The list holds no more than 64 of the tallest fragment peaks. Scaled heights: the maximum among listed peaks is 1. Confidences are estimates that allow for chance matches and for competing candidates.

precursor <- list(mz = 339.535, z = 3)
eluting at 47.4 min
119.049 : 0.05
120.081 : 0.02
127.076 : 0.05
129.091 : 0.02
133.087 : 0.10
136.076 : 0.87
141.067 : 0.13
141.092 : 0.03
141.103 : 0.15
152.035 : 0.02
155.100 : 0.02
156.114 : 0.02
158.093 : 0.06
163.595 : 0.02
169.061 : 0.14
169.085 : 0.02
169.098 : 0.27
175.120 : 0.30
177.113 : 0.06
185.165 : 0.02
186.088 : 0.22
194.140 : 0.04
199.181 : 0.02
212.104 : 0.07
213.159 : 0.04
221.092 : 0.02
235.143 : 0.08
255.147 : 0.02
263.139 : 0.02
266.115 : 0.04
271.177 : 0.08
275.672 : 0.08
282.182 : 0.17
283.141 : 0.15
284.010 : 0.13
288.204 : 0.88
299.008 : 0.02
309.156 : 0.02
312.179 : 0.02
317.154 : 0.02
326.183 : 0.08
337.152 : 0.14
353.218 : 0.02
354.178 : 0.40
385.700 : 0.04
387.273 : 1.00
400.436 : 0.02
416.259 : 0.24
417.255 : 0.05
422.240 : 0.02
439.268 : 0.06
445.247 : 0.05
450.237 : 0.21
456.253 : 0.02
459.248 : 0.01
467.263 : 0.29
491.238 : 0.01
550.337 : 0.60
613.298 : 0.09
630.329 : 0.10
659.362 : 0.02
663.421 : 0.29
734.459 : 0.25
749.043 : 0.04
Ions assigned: [(136.076, "imm. Y"), (141.103, "int(PA-CO)"), (158.093, "a(2)"), (169.061, "b(2)-NH3"), (169.098, "int(PA)"), (175.120, "y(1)"), (185.165, "int(VL-CO)"), (186.088, "b(2)"), (194.140, "y(3)^2+"), (212.104, "int(NP)"), (213.159, "int(VL)"), (235.143, "int(YV-CO)"), (255.147, "a(3)"), (263.139, "int(YV)"), (266.115, "b(3)-NH3"), (271.177, "y(2)-NH3"), (275.672, "y(4)^2+"), (282.182, "int(PAL)"), (283.141, "b(3)"), (288.204, "y(2)"), (326.183, "a(4)"), (337.152, "b(4)-NH3"), (354.178, "b(4)"), (387.273, "y(3)"), (416.259, "y(7)^2+"), (439.268, "a(5)"), (445.247, "int(PALY)"), (450.237, "b(5)-NH3"), (467.263, "b(5)"), (550.337, "y(4)"), (613.298, "b(6)-NH3"), (630.329, "b(6)"), (663.421, "y(5)"), (734.459, "y(6)")]
First choice: ANPALYVLR [high]
Modifications: none; Calculated mass: 1015.5815 Da; Neutral mass: 1015.583 Da

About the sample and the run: Sample: Homo sapiens. The digesting enzyme was trypsin. Dissociation method: HCD.